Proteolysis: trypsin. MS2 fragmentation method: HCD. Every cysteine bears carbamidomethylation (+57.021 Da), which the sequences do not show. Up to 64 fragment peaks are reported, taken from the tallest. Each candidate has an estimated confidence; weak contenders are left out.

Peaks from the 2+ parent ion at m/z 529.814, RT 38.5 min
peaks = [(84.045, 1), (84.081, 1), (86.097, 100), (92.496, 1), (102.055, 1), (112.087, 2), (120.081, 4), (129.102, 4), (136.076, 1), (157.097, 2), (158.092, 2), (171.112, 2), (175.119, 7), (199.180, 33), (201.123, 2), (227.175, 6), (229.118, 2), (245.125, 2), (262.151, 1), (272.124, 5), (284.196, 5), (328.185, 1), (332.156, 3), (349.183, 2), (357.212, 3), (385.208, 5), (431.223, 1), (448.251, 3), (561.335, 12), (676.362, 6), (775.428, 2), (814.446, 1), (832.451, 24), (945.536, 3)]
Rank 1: IIGVDLVSSR (99%)
Monoisotopic mass: 1057.6132 Da
Bond coverage: 9 of 9
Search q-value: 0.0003
Precursor neutral mass: 1057.613 Da
Annotated peaks: Imm-L/I 86.097, Imm-R-NH3 112.087, GV-CO internal 129.102, GV internal 157.097, y1-NH3 158.092, IG internal 171.112, y1 175.119, a2 199.180, DL-CO internal 201.123, b2 227.175, DL internal 229.118, y2-NH3 245.125, y2 262.151, GVD internal 272.124, b3 284.196, VDL internal 328.185, y3-NH3 332.156, y3 349.183, IGVD internal 385.208, y4-NH3 431.223, y4 448.251, y5 561.335, y6 676.362, y7 775.428, y8-H2O 814.446, y8 832.451, y9 945.536